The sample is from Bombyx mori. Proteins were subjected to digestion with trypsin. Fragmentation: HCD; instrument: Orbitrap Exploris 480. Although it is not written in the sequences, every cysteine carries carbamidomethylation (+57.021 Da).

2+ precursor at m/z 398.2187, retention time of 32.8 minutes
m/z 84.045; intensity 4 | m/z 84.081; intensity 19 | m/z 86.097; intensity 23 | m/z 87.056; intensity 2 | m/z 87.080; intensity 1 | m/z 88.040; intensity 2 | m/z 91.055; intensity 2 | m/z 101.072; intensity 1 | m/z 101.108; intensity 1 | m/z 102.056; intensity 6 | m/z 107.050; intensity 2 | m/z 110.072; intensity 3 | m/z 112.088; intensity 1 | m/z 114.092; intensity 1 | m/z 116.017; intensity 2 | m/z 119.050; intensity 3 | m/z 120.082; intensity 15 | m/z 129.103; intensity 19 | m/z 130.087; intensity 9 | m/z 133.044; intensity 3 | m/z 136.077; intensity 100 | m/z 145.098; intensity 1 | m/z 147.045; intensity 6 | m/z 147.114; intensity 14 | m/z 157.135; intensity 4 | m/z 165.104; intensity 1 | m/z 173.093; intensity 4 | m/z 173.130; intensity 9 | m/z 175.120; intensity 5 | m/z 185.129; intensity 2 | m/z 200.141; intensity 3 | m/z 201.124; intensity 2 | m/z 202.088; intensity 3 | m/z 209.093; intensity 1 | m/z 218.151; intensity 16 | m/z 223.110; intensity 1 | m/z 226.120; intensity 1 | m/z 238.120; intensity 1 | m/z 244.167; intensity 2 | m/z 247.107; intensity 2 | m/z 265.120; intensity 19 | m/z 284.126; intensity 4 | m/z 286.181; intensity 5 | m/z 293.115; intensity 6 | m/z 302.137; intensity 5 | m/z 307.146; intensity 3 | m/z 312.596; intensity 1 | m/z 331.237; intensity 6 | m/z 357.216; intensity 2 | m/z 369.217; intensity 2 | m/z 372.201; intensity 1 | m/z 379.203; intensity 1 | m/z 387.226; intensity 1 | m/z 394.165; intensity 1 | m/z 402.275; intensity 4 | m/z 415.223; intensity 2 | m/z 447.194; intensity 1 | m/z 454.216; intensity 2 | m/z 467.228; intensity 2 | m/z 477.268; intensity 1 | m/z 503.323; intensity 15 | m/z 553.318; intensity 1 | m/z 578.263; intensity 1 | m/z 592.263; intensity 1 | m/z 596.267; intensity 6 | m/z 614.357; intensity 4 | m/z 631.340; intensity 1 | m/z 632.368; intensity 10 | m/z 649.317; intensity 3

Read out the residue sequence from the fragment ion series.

The precursor, m/z 398.2187 with charge state 2+, has neutral mass 794.423 Da.

Starting from water plus a proton (19.018), the y series reads from the C-terminus:
y1 147.114: +128.096 = K
y2 218.151: +71.037 = A
y3 331.237: +113.086 = L/I
y4 402.275: +71.038 = A
y5 503.323: +101.048 = T
y6 632.368: +129.045 = E
Subtract the last y ion from the whole peptide (MH+): 163.06 = Y

The b series is read from the N-terminus and starts from a proton (1.007):
b2 293.115: +292.108 = a gap that could be E + Y
b3 394.165: +101.050 = T

The spectrum matches YETAIAK, whose calculated mass is 794.417 Da. Note that the steps do not separate L from I.

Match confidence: secure
Peak identities:
  147.114 y1+ +K
  218.151 y2+ +A
  331.237 y3+ +I
  402.275 y4+ +A
  503.323 y5+ +T
  632.368 y6+ +E
  293.115 b2+ +YE
  394.165 b3+ +T
  129.103 y1-H2O+
  130.087 y1-NH3+
  200.141 y2-H2O+
  201.124 y2-NH3+
  614.357 y6-H2O+
  447.194 b4-H2O+
  265.120 a2+
  145.098 internal-TA-CO
  157.135 internal-AI-CO
  173.093 internal-TA
  185.129 internal-AI
  284.126 internal-ETA-H2O
  286.181 internal-TAI
  302.137 internal-ETA
  357.216 internal-TAIA
  415.223 internal-ETAI
  84.045 imm. E-H2O
  84.081 imm. K-NH3
  86.097 imm. L/I
  101.108 imm. K
  102.056 imm. E
  136.077 imm. Y